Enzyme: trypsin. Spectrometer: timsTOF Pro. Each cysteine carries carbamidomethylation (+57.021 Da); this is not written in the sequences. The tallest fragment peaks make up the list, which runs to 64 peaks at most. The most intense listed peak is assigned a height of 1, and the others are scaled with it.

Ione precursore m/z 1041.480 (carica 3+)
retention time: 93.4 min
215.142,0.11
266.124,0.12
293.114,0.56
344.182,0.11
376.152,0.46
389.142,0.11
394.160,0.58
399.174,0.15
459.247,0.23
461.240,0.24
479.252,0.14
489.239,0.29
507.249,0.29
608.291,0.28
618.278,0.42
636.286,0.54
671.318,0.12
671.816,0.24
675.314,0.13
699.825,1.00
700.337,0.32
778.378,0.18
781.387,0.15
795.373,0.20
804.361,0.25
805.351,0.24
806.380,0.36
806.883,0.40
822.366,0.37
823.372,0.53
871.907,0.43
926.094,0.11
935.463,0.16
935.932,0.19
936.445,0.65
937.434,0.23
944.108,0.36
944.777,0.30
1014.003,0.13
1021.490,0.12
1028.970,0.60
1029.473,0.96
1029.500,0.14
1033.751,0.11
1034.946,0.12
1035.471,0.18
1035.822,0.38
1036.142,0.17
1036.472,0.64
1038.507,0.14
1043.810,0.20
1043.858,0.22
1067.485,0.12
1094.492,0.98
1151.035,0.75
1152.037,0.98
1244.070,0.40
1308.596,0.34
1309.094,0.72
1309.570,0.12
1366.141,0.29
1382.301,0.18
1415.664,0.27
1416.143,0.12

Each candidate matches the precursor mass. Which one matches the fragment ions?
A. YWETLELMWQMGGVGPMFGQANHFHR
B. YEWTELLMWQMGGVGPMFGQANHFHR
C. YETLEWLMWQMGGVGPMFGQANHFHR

C
Compare the matched b and y ions: 12 for A, 14 for B and 19 for C.

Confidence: 99%
Explained peaks:
mz,ion
293.114,b2
344.182,internal ETL
376.152,b3-H2O
394.160,b3
459.247,y3
479.252,a4
489.239,b4-H2O
507.249,b4
608.291,a5
618.278,b5-H2O
636.286,b5
671.318,y11(2+)
699.825,y12(2+)
781.387,y6
804.361,b6-H2O
806.380,y15(2+)
806.883,y15(2+) iso1
822.366,b6
871.907,y16(2+)
935.463,b7
935.932,y17(2+)
944.108,y24(3+)
1028.970,y18(2+)
1029.473,y18(2+) iso1
1035.471,parent-H2O(3+)
1094.492,y19(2+)
1151.035,y20(2+)
1244.070,y21(2+)
1308.596,y22(2+)
1309.094,y22(2+) iso1
1415.664,y24(2+)